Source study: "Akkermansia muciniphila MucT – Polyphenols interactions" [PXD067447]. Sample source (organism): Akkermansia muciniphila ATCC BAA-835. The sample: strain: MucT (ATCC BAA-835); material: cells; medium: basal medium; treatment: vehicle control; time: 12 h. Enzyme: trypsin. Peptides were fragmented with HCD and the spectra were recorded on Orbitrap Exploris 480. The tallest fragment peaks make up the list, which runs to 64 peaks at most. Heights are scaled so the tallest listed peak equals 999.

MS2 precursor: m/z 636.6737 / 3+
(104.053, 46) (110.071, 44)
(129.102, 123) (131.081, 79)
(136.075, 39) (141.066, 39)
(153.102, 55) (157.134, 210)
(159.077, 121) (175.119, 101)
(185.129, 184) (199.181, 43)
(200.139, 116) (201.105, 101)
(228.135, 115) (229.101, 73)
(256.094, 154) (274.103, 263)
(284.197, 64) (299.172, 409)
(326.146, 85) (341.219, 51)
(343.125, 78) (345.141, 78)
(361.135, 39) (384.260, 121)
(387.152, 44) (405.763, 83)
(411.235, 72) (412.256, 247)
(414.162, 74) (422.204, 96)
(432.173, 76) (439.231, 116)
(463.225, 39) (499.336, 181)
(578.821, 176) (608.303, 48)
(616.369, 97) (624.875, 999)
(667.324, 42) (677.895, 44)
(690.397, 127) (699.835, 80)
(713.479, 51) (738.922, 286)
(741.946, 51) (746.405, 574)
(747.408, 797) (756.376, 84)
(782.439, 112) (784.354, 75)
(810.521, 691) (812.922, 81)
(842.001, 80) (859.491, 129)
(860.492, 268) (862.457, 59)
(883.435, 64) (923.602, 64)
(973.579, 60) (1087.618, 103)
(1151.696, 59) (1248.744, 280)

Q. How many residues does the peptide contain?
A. Residues: 19.

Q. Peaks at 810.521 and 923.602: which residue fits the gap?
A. The gap is 113.081, which matches leucine or isoleucine (L/I), residue mass 113.084.

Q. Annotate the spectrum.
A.
175.119 y1 +R
499.336 y4 +PVK
810.521 y7 +PTL
405.763 y7++
923.602 y8 +L
1151.696 y11 +GGN
1248.744 y12 +P
624.875 y12++
690.397 y13++ +M
738.922 y14++ +P
782.439 y15++ +S
159.077 b2 +AS
274.103 b3 +D
345.141 b4 +A
432.173 b5 +S
141.066 b2-H2O
256.094 b3-H2O
414.162 b5-H2O
131.081 a2
200.139 internal NL-CO
201.105 internal PM-CO
228.135 internal NL
229.101 internal PM
326.146 internal PGGN
361.135 internal SDAS
439.231 internal PGGNL
104.053 immonium M

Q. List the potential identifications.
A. ASDASPMPGGNLPTLPVKR [near certain]

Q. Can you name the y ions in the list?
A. y1, y4, y7, y8, y11, y12, y13, y14 and y15.

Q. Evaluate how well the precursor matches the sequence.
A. m/z calculated: 636.6718. Resulting error: +3.0 ppm.

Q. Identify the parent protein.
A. Protein kinase domain-containing protein (CXU09_00735, A0AAP8NMR9), residues 2 to 20; the same sequence is also encoded elsewhere (other genes: 1).